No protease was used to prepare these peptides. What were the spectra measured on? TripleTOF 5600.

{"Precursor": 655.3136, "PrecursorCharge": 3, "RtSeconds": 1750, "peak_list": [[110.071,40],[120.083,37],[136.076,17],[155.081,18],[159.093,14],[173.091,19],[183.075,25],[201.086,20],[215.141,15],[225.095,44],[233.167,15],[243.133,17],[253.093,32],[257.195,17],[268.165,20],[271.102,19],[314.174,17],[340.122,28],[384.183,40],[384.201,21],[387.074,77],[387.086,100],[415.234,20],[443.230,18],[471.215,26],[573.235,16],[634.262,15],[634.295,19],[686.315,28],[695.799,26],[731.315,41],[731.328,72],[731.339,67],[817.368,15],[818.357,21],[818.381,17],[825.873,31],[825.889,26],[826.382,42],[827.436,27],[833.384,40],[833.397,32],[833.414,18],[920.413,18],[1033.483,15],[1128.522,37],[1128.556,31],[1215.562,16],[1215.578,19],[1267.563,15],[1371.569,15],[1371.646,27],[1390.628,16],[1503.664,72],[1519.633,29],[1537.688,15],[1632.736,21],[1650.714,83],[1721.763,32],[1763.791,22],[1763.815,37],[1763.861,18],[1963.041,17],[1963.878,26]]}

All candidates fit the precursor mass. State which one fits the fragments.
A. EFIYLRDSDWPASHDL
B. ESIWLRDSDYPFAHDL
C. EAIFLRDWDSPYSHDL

Select C (EAIFLRDWDSPYSHDL).

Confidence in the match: very strong, 99%
Explained peaks:
* 384.183 = y3+
* 471.215 = y4+
* 634.295 = y5+
* 731.339 = y6+
* 818.357 = y7+
* 1390.628 = y11+
* 695.799 = y11++
* 1503.664 = y12+
* 825.889 = y13++
* 1763.861 = y14+
* 201.086 = b2+
* 314.174 = b3+
* 1632.736 = y13-H2O+
* 817.368 = y13-NH3++
* 183.075 = b2-H2O+
* 443.230 = b4-H2O+
* 827.436 = b7-H2O+
* 1128.556 = b9-H2O+
* 1215.578 = b10-H2O+
* 173.091 = a2+
* 340.122 = SHD internal
* 110.071 = imm. H
* 120.083 = imm. F
* 136.076 = imm. Y
* 159.093 = imm. W